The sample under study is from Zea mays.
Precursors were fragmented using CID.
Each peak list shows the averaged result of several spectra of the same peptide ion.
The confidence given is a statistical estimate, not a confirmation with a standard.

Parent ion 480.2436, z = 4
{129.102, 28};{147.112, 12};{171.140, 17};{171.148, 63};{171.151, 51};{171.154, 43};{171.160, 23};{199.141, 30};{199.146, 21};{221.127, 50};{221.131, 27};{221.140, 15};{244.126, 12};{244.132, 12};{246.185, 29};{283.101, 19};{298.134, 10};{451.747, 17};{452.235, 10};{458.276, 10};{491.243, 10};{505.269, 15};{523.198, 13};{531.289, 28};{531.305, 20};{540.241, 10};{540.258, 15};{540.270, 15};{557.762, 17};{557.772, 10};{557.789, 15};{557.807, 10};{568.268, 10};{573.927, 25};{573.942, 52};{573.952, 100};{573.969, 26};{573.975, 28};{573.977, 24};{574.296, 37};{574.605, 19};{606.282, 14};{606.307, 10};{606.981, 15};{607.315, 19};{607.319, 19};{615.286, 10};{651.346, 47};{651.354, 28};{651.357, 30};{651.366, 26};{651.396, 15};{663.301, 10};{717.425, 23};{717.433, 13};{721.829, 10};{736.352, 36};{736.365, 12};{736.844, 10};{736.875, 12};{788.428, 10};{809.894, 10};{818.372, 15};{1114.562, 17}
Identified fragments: 147.112 is y1 +K, 651.354 is y5, 788.428 is y6 +H, 451.747 is y7++ +N, 1114.562 is y9 +PD, 557.772 is y9++, 736.352 is y12++ +DKN, 491.243 is y12+++, 809.894 is y13++ +F, 540.258 is y13+++, 573.942 is y14+++ +T, 606.981 is y15+++ +V, 199.146 is b2 +VV, 129.102 is y1-H2O, 606.282 is y10-NH3++, 171.148 is a2, 607.315 is y15+++ iso1, 607.319 is y15+++ iso1, 736.844 is y12++ iso1
Candidate peptides: {"VVTFDKNPDNHPYLMK": "confident"}
PTMs: none
Molecular formula: C87H132N22O25S
Explained intensity: 29%
Protein's organism: Zea mays